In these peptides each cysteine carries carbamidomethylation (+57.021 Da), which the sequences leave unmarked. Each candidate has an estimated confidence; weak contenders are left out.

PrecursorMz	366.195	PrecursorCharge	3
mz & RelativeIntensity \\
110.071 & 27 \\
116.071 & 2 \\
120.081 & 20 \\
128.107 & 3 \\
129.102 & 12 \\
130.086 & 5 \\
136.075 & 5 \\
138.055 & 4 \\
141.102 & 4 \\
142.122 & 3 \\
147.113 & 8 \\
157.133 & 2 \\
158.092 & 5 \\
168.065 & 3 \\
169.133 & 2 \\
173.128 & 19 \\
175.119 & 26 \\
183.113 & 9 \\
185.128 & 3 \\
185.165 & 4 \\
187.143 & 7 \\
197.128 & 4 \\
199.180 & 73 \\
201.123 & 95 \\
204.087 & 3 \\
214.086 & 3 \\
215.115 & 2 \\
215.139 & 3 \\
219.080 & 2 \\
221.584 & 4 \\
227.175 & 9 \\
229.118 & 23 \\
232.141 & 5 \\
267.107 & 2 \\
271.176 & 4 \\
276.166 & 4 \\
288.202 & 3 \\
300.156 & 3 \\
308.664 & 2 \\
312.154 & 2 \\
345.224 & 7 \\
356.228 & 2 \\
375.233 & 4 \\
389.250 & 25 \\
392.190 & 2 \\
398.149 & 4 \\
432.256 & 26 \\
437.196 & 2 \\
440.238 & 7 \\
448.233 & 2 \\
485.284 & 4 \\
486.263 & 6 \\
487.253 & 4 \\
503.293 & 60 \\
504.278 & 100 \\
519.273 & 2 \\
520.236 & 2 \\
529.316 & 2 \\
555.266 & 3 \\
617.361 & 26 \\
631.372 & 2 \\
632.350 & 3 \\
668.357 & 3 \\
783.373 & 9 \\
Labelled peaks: {"immonium H": 110.07, "y(1)": 175.12, "y(6)": 783.37, "y(3)": 440.24, "a(2)": 187.14, "y(1)-NH3": 158.09, "b(2)-H2O": 197.13, "b(2)": 215.14, "y(4)": 555.27, "y(5)": 668.36, "y(6)++": 392.19}
Top candidate: LTVDLDHQR
How sure: 75%
Other possibilities: something else 25%

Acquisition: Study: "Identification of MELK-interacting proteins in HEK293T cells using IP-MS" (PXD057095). The sample originates from Homo sapiens. The sample: strain: HEK293T; material: cell lysate; extract: anti-FLAG immunoprecipitate, 3×FLAG peptide eluate; time: 48 h after transfection. Proteins were proteolysed with trypsin. Mass spectrometer: Q Exactive HF. Fragmentation method: HCD.